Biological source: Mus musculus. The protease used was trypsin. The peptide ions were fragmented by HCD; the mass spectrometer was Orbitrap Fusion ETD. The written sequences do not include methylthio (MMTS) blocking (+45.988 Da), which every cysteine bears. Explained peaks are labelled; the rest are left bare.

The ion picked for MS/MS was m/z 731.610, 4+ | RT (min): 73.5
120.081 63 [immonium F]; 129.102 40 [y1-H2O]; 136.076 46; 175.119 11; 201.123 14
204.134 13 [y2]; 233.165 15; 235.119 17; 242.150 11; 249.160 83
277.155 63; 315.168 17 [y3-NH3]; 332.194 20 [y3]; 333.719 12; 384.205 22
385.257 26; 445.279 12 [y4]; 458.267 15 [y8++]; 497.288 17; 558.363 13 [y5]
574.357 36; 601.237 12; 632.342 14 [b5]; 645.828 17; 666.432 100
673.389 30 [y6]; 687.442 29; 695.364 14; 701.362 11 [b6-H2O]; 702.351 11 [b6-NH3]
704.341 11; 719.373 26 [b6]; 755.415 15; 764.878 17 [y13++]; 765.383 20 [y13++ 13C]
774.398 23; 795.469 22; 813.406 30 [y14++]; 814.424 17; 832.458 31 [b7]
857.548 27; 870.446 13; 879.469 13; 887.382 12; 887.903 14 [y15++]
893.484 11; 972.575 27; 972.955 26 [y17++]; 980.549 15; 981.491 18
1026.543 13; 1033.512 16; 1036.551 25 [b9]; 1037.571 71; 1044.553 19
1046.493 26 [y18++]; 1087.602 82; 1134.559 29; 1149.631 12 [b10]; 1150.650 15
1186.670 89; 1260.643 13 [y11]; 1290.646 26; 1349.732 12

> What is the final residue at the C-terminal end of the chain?
Lysine, i.e. K.

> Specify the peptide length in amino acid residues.
A total of 25 residues.

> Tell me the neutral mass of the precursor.
Neutral mass: 2922.411 Da; formula: (m/z − 1.00728) × 4.

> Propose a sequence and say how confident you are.
KFIQDSIFGLCPHMTEDNKDLIQGK
Confidence in the match: 99%
Another precursor seems to contribute: VFHLPTTTFIGGQEPALPLR [z=3] - 175.119 [y1]; 384.205 [b3]; 385.257 [y3]; 497.288 [b4]; 666.432 [y6]; 795.469 [y7]; 980.549 [y9]; 1037.571 [y10]; 1044.553 [b9]